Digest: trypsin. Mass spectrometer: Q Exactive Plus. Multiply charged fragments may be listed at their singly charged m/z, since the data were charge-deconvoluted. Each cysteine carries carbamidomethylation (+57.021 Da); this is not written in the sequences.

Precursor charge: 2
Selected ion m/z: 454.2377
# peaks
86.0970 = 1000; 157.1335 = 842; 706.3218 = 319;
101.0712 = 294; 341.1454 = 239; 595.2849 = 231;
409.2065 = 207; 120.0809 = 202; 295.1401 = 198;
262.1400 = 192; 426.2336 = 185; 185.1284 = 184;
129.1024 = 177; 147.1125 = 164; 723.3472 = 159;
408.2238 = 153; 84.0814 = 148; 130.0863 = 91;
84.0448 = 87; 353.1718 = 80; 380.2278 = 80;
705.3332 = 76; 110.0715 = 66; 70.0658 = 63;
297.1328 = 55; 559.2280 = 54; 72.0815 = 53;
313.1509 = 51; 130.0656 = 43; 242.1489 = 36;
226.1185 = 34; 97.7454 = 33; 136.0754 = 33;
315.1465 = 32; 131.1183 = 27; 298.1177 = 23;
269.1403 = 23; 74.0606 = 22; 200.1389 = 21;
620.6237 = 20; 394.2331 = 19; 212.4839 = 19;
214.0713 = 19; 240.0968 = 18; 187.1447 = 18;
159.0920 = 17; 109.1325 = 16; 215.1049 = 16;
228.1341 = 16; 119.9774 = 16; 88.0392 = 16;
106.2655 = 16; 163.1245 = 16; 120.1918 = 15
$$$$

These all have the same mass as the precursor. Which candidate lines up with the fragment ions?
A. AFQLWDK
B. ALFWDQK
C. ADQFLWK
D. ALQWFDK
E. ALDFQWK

D
Matching b and y ions: 2 for A, 3 for B, 1 for C, 6 for D and 3 for E.

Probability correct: 99%
Assignments: 84.0448 = imm. Q-NH3, 84.0814 = imm. K-NH3, 86.0970 = imm. L/I, 88.0392 = imm. D, 101.0712 = imm. Q, 120.0809 = imm. F, 129.1024 = y1-H2O, 130.0863 = y1-NH3, 147.1125 = y1, 157.1335 = a2, 159.0920 = imm. W, 185.1284 = b2, 242.1489 = int. LQ, 262.1400 = y2, 315.1465 = int. QW, 353.1718 = y5-H2O++, 409.2065 = y3, 595.2849 = y4, 705.3332 = y5-H2O, 706.3218 = y5-NH3, 723.3472 = y5